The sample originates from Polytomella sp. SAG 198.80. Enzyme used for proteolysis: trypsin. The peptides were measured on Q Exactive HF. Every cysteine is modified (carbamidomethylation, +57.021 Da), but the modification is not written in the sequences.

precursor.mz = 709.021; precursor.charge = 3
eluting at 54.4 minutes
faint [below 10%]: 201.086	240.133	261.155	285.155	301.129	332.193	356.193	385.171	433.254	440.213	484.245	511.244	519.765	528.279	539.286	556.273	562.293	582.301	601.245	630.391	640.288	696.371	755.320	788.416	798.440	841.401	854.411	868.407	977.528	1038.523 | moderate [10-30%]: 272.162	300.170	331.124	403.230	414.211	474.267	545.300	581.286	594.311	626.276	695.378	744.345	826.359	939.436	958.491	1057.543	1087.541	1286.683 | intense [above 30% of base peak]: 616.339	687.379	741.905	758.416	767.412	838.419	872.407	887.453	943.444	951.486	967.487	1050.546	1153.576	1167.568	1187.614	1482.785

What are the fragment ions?
967.49: b(9) | 758.42: y(9) | 687.38: y(8) | 767.41: b(7) | 1167.57: b(11) | 887.45: y(10) | 616.34: y(7) | 958.49: y(11) | 545.30: y(6) | 300.17: b(2) | 474.27: y(5) | 1087.54: y(12) | 403.23: y(4) | 1038.52: b(10) | 696.37: b(6) | 528.28: b(4) | 440.21: int PAAAE | 261.16: y(2) | 332.19: y(3) | 240.13: int PAA | 285.16: int AAAA

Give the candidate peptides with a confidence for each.
LWIDPAAAEAEAEAAAAAAANK [99%]
Probably mixed in: TNDVTLPVVHVIEFAAGTSR [z=3] - 331.12: b(3) | 562.29: y(6) | 951.49: y(9) | 1187.61: y(11) | 1286.68: y(12)